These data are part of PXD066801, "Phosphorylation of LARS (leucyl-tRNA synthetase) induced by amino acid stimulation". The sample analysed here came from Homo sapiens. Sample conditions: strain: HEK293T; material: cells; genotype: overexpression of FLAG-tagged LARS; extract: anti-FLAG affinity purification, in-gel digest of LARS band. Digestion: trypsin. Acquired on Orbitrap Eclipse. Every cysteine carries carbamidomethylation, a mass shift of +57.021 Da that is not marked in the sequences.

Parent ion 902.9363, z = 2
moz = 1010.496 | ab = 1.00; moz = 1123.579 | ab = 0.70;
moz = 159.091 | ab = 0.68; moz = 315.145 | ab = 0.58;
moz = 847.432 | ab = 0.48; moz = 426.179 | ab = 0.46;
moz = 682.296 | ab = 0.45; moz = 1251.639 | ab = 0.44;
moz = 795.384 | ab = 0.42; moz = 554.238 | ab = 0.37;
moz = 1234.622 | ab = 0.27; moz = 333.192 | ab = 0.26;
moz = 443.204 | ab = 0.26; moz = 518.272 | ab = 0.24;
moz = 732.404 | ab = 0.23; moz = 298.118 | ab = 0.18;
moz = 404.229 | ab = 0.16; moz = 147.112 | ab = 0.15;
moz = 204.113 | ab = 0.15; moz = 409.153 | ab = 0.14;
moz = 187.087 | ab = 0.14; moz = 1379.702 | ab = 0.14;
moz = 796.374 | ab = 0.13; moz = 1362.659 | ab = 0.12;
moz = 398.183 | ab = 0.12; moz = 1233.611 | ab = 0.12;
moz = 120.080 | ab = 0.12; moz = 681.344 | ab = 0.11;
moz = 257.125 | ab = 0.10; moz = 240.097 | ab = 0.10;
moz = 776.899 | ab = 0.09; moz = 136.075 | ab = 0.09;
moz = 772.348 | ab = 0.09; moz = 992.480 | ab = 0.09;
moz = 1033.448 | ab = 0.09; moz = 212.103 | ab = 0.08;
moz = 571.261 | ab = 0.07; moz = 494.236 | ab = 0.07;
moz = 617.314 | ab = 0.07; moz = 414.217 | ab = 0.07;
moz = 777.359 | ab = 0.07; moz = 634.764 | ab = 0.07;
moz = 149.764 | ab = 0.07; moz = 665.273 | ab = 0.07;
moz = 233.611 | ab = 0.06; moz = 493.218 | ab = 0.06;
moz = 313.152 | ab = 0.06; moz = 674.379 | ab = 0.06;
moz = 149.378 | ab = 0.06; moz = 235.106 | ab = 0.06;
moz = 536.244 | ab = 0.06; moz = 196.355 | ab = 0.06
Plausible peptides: {"(-17.03)-QQWQQLYDTLNAWK": "near certain"}
Mods: cyclisation to pyroglutamate on the N-terminus
Formula: C84H117N21O24
Calculated mass: 1803.8580 Da
Error: +0.0 ppm
Source protein: Eukaryotic translation initiation factor 3 subunit M (EIF3M, Q7L2H7)
Species: Homo sapiens
Precursor neutral mass: 1803.858 Da
Residues whose order the peaks leave open: Q1-Q2, T9-L10
Fragment assignments:
moz = 1010.496 | ab = 1.00 | ann = y8; moz = 1123.579 | ab = 0.70 | ann = y9;
moz = 159.091 | ab = 0.68 | ann = imm. W; moz = 315.145 | ab = 0.58 | ann = QW internal;
moz = 847.432 | ab = 0.48 | ann = y7; moz = 426.179 | ab = 0.46 | ann = b3;
moz = 682.296 | ab = 0.45 | ann = b5; moz = 1251.639 | ab = 0.44 | ann = y10;
moz = 795.384 | ab = 0.42 | ann = b6; moz = 554.238 | ab = 0.37 | ann = b4;
moz = 1234.622 | ab = 0.27 | ann = y10-NH3; moz = 333.192 | ab = 0.26 | ann = y2;
moz = 443.204 | ab = 0.26 | ann = QWQ internal; moz = 518.272 | ab = 0.24 | ann = y4;
moz = 732.404 | ab = 0.23 | ann = y6; moz = 298.118 | ab = 0.18 | ann = unassigned;
moz = 404.229 | ab = 0.16 | ann = y3; moz = 147.112 | ab = 0.15 | ann = y1;
moz = 204.113 | ab = 0.15 | ann = unassigned; moz = 409.153 | ab = 0.14 | ann = b3-NH3;
moz = 187.087 | ab = 0.14 | ann = unassigned; moz = 1379.702 | ab = 0.14 | ann = y11;
moz = 796.374 | ab = 0.13 | ann = unassigned; moz = 1362.659 | ab = 0.12 | ann = y11-NH3;
moz = 398.183 | ab = 0.12 | ann = a3; moz = 1233.611 | ab = 0.12 | ann = y10-H2O;
moz = 120.080 | ab = 0.12 | ann = unassigned; moz = 681.344 | ab = 0.11 | ann = y11-H2O(2+);
moz = 257.125 | ab = 0.10 | ann = QQ internal; moz = 240.097 | ab = 0.10 | ann = b2;
moz = 776.899 | ab = 0.09 | ann = unassigned; moz = 136.075 | ab = 0.09 | ann = imm. Y;
moz = 772.348 | ab = 0.09 | ann = unassigned; moz = 992.480 | ab = 0.09 | ann = y8-H2O;
moz = 1033.448 | ab = 0.09 | ann = unassigned; moz = 212.103 | ab = 0.08 | ann = a2;
moz = 571.261 | ab = 0.07 | ann = QWQQ internal; moz = 494.236 | ab = 0.07 | ann = unassigned;
moz = 617.314 | ab = 0.07 | ann = y10-H2O(2+); moz = 414.217 | ab = 0.07 | ann = unassigned;
moz = 777.359 | ab = 0.07 | ann = b6-H2O; moz = 634.764 | ab = 0.07 | ann = unassigned;
moz = 149.764 | ab = 0.07 | ann = unassigned; moz = 665.273 | ab = 0.07 | ann = b5-NH3;
moz = 233.611 | ab = 0.06 | ann = unassigned; moz = 493.218 | ab = 0.06 | ann = unassigned;
moz = 313.152 | ab = 0.06 | ann = unassigned; moz = 674.379 | ab = 0.06 | ann = unassigned;
moz = 149.378 | ab = 0.06 | ann = unassigned; moz = 235.106 | ab = 0.06 | ann = unassigned;
moz = 536.244 | ab = 0.06 | ann = unassigned; moz = 196.355 | ab = 0.06 | ann = unassigned